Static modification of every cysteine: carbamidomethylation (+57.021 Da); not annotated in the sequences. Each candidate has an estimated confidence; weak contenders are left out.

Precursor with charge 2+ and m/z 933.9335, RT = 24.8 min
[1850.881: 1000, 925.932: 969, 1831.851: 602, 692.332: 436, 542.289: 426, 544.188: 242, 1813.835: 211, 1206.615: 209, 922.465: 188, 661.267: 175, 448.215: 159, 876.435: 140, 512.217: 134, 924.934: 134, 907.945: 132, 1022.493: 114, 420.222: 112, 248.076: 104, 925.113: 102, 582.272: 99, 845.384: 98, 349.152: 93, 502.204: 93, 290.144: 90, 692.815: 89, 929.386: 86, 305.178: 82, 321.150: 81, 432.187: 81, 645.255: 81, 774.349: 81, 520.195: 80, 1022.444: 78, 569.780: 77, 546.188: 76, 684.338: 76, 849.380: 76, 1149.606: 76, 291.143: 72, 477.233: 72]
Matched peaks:
ion	m/z
y2 +DR	290.144
y6	692.332
y9 +SDK	1022.493
y11 +IA	1206.615
y16++	876.435
b6	661.267
b7 +I	774.349
b8 +A	845.384
b5-H2O	544.188
parent-H2O++	924.934
Peptide candidates:
* DEN(deam)TTVIASDKPAAYDR, 0.65

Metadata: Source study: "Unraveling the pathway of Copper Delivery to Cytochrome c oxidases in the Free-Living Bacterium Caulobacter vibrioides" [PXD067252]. The sample was taken from Caulobacter vibrioides NA1000. The study examines how Caulobacter vibrioides delivers copper to its aa3-type and cbb3-type cytochrome c oxidases, including the roles of the FixI ATPase, the PccA chaperone, CtaG and the outer membrane receptor TccA. Label-free proteomics compared whole-cell proteomes of wild type and Cu-trafficking or oxidase mutants, and of cells grown aerobically or microaerobically in PYE medium. Recorded for this sample: strain: NA1000; material: whole cells. The proteins underwent trypsin digestion. Which instrument? timsTOF Pro.